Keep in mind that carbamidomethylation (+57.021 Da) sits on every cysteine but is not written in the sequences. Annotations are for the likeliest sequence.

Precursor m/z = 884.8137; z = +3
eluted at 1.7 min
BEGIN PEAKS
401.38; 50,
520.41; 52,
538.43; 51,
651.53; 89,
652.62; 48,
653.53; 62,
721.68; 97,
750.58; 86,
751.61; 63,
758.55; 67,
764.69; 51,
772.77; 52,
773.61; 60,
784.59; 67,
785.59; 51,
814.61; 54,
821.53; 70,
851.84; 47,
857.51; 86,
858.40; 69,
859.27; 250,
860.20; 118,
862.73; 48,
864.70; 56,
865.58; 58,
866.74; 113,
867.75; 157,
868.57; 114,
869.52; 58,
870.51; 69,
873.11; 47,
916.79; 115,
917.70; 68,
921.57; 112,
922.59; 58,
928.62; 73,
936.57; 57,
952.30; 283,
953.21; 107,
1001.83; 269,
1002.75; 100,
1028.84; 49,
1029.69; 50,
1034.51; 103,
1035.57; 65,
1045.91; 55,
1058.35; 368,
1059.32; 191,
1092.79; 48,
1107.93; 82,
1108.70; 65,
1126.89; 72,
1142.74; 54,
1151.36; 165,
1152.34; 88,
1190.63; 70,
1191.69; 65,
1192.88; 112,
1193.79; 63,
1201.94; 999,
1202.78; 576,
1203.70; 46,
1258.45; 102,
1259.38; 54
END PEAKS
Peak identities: y3 +LLR (401.38); y5 +HD (653.53); y6 +M (784.59); y7 +H (921.57); y8 +L (1034.51); y10 +GV (1190.63); y15^2 (859.27); y16^2 +D (916.79); y17^2 +A (952.30); y18^2 +V (1001.83); y19^2 +L (1058.35); y20^2 +V (1107.93); y21^2 +S (1151.36); y22^2 +T (1201.94); y23^2 +I (1258.45); b5 (538.43); b6 +L (651.53); b7 +V (750.58); b8 +A (821.53); b9 +D (936.57); b17^2 (866.74); b21^2 (1126.89); y22-H2O^2 (1192.88); b5-H2O (520.41); b17-H2O^2 (857.51); y7 M+1 (922.59); y8 M+1 (1035.57); y10 M+1 (1191.69)
Ranked matches:
1. HITSVLVADGDQLLGVLHMHDLLR - confident
Modified residues: none
Molecular formula: C117H194N34O34S
Calculated mass: 2651.4217 Da
Precursor error: -0.9 ppm
Bonds covered: 15 of 23
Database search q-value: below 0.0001
Order not fixed by the main ion series: G10-L14, G15-V16, H20-D21, L22-R24

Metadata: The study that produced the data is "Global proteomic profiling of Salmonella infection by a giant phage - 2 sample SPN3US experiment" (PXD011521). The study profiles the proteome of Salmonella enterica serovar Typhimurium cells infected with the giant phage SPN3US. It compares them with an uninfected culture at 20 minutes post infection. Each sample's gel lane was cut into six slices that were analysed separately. Digest: trypsin. Spectra were acquired on LTQ Orbitrap Velos. Fragment m/z values are accurate only to about 0.5.